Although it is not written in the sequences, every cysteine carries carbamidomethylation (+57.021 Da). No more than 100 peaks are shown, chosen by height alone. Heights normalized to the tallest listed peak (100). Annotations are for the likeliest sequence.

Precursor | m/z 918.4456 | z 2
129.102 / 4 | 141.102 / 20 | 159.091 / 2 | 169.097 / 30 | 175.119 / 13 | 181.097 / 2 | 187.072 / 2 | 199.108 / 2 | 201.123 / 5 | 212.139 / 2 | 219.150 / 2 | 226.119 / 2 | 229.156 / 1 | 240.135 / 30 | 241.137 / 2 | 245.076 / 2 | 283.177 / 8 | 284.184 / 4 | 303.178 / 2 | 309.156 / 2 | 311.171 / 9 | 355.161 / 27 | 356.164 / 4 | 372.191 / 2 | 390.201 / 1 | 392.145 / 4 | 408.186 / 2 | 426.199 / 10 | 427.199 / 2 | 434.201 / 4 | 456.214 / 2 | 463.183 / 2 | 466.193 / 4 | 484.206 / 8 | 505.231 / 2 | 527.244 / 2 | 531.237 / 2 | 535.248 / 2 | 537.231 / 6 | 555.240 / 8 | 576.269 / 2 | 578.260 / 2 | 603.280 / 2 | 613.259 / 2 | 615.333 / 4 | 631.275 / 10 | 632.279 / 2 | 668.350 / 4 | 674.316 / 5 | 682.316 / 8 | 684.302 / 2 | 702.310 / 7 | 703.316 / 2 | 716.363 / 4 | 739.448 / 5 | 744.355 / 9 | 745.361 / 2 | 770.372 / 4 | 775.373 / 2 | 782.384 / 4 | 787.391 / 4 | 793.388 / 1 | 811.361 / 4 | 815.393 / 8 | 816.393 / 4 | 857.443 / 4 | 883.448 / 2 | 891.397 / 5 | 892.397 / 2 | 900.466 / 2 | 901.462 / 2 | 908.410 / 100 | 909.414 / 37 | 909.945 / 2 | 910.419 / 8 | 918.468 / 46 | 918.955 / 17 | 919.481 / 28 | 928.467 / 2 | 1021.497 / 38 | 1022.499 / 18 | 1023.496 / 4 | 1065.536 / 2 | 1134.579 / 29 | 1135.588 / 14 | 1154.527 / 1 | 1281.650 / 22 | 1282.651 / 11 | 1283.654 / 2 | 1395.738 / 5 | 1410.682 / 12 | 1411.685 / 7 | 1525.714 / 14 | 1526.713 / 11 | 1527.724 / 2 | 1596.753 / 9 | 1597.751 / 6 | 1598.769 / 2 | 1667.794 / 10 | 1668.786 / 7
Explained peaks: 141.10 is a2 | 169.10 is b2 | 187.07 is internal-AD | 212.14 is a3 | 240.14 is b3 | 241.14 is b3 13C | 245.08 is internal-DE | 283.18 is a4 | 311.17 is b4 | 355.16 is internal-PAAD | 356.16 is internal-PAAD 13C | 372.19 is internal-EFL-H2O | 390.20 is internal-EFL | 392.15 is internal-DEF | 408.19 is b5-H2O | 426.20 is b5 | 427.20 is b5 13C | 434.20 is y4 | 463.18 is internal-ADEF | 484.21 is internal-PAADE | 505.23 is internal-DEFL | 527.24 is a6 | 535.25 is y5 | 537.23 is b6-H2O | 555.24 is b6 | 631.28 is internal-PAADEF | 632.28 is internal-PAADEF 13C | 674.32 is a7 | 682.32 is y6 | 684.30 is b7-H2O | 702.31 is b7 | 703.32 is b7 13C | 811.36 is y7 | 815.39 is b8 | 816.39 is b8 13C | 908.41 is y8 | 909.41 is y8 13C | 910.42 is y8 13C2 | 1021.50 is y9 | 1022.50 is y9 13C | 1023.50 is y9 13C2 | 1134.58 is y10 | 1135.59 is y10 13C | 1281.65 is y11 | 1282.65 is y11 13C | 1283.65 is y11 13C2 | 1410.68 is y12 | 1411.69 is y12 13C | 1525.71 is y13 | 1526.71 is y13 13C | 1527.72 is y13 13C2 | 1596.75 is y14 | 1597.75 is y14 13C | 1667.79 is y15 | 1668.79 is y15 13C
Sequence: APAADEFLLPEFTGSRD, high, 99%
Error: +1.6 ppm
Explained intensity: 73%
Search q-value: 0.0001

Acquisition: Species: Myxococcus xanthus DK 1622. Sample details: strain: DK1622 derivative. Peptides were generated by digestion with trypsin. Mass spectrometer used: Q Exactive.